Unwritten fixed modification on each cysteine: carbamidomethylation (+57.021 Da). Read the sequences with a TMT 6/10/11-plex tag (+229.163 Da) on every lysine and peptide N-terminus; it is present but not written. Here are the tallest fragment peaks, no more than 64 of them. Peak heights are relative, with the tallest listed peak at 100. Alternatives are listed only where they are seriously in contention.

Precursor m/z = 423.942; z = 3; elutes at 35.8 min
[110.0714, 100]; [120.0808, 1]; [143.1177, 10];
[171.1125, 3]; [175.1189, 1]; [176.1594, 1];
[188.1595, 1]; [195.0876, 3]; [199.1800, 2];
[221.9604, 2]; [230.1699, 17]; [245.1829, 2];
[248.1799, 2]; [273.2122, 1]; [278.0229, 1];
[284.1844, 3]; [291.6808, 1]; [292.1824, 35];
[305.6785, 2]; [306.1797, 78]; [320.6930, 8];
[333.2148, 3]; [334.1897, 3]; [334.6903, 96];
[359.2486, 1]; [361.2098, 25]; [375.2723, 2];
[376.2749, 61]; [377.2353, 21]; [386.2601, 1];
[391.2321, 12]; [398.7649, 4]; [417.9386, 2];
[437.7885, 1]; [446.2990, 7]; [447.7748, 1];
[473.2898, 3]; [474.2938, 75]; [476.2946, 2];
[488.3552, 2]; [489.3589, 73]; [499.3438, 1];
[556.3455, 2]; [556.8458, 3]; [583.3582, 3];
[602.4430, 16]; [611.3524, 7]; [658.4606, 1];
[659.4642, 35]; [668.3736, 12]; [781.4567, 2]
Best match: MLHGLLK
Reliability: 99%
Mods: only the fixed ones; Molecular formula: C53[13C]8H106N12[15N]2O12S; Monoisotopic mass: 1268.8044 Da; Cleavages seen: 6 of 6; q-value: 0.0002; Observed mass: 1268.804 Da
Ion assignments: H immonium = 110.0714; b4(2+) = 334.6903; b3(2+) = 306.1797; b2 = 474.2938; y2 = 489.3589; y1 = 376.2749; y4 = 659.4642; b1 = 361.2098; tag ion = 230.1699; y3 = 602.4430; b4 = 668.3736; b5(2+) = 391.2321; internal GL-CO = 143.1177; a2 = 446.2990; b3 = 611.3524; y5(2+) = 398.7649; internal GL = 171.1125; a1 = 333.2148; a3 = 583.3582; internal HG = 195.0876; b5 = 781.4567; y2(2+) = 245.1829; precursor-H2O(3+) = 417.9386; y1-NH3 = 359.2486; b6(2+) = 447.7748

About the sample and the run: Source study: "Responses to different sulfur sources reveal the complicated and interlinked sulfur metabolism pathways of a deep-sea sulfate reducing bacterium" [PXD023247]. The sample was obtained from Oceanidesulfovibrio marinus. The protein sample was treated with trypsin for digestion. Run on Q Exactive Plus, fragmented with HCD.